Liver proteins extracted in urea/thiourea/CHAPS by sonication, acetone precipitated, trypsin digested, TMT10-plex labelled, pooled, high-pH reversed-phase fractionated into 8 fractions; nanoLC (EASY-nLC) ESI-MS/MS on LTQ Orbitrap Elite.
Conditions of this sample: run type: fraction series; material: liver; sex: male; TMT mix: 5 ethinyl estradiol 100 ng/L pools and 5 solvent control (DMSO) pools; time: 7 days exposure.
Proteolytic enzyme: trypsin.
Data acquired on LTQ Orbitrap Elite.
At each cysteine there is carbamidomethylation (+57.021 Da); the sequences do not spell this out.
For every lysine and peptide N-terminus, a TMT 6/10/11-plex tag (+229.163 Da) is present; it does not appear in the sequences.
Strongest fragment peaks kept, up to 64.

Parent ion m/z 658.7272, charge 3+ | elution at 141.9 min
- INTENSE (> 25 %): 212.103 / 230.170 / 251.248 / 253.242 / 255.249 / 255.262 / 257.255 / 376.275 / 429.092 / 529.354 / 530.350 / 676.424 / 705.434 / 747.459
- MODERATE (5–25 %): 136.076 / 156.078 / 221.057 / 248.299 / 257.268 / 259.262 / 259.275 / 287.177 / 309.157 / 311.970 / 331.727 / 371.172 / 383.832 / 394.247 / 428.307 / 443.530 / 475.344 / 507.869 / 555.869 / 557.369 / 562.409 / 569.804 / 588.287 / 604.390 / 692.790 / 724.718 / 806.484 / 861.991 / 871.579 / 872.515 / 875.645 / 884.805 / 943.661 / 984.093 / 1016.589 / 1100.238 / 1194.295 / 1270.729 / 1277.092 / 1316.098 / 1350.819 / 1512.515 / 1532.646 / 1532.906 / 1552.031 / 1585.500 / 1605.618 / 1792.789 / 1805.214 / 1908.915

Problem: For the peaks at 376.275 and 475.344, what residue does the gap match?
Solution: The observed gap, 99.069, agrees with the residue mass of valine (V), 99.068.

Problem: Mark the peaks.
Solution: 376.275 is y1, 475.344 is y2, 604.390 is y3, 705.434 is y4, 806.484 is y5, 428.307 is b2, 529.354 is b3, 676.424 is b4, 747.459 is b5, 1016.589 is y7-NH3, 309.157 is int PPN, 230.170 is tag ion

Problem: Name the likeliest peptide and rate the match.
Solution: VVTFAPPNLTTEVK
Match probability: 0.99